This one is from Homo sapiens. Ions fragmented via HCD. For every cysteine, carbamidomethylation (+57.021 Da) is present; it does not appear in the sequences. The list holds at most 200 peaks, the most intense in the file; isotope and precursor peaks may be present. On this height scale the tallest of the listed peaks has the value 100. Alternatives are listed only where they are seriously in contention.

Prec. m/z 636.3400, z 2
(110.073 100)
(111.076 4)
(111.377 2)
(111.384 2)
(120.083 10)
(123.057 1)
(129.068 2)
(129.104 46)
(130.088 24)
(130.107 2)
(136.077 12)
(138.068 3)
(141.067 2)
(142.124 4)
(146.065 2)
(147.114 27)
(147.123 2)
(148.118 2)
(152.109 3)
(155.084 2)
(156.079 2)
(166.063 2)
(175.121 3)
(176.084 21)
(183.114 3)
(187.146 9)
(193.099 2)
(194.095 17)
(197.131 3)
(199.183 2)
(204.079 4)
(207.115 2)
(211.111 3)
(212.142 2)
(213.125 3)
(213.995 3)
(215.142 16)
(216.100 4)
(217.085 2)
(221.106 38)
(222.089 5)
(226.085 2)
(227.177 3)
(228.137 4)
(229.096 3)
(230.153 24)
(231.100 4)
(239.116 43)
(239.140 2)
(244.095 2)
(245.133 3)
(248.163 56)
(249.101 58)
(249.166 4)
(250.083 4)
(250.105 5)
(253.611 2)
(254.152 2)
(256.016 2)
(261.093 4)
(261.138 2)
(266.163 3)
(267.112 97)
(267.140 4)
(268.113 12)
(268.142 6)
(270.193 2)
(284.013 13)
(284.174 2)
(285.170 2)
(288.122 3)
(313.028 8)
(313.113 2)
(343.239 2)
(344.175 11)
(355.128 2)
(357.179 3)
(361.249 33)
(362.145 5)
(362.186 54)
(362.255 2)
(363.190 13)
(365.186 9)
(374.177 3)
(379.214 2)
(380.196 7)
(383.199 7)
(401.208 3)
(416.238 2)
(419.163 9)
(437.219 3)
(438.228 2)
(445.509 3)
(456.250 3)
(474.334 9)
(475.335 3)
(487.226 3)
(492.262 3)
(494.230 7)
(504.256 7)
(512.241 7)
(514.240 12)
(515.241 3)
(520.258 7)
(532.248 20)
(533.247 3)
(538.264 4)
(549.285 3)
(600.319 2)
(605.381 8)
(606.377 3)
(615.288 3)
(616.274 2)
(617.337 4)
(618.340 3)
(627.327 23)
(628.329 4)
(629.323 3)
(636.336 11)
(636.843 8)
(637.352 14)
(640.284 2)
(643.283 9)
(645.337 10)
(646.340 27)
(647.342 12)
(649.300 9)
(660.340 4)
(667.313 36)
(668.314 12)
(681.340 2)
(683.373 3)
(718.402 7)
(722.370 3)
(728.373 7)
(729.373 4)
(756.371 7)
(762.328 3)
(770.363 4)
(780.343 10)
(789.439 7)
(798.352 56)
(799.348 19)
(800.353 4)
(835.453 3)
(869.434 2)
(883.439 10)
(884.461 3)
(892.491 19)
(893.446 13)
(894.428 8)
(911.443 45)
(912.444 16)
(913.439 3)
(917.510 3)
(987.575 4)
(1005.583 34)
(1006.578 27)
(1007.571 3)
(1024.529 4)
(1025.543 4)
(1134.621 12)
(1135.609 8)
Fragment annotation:
imm(H) 110.073
b2 267.112
b2-H2O 249.101
b7 798.352
y2 248.163
b3-H2O 362.186
y1-H2O 129.104
b8 911.443
a2 239.116
b6 667.313
y9 1005.583
y3 361.249
y1 147.114
y9 iso1 1006.578
y1-NH3 130.088
y2-H2O 230.153
b7 iso1 799.348
y8 892.491
b8 iso1 912.444
IT internal 215.142
b3-H2O iso1 363.190
b6 iso1 668.314
y10 1134.621
b2 iso1 268.113
b7-H2O 780.343
a8 883.439
y4 474.334
IT-CO internal 187.146
GTEM internal 419.163
b6-H2O 649.300
y5 605.381
b5-H2O 520.258
b3 380.196
b2-H2O iso1 250.105
TEM internal 362.145
a7 770.363
b9 1024.529
imm(H) iso1 111.076
b5 538.264
y2 iso1 249.166
b7 iso2 800.353
EM internal 261.093
TE internal 231.100
y9-H2O 987.575
EMI internal 374.177
b8 iso2 913.439
GTE internal 288.122
ELGT internal 401.208
II internal 227.177
b4 437.219
MI internal 245.133
y4 iso1 475.335
IT-H2O internal 197.131
y3 iso1 362.255
y1-H2O iso1 130.107
y3-H2O 343.239
II-CO internal 199.183
y1 iso1 148.118
Candidates:
1. HELGTEMIITK - 70%
2. HEIGTEMIITK - 25%
Precursor neutral mass: 1270.665 Da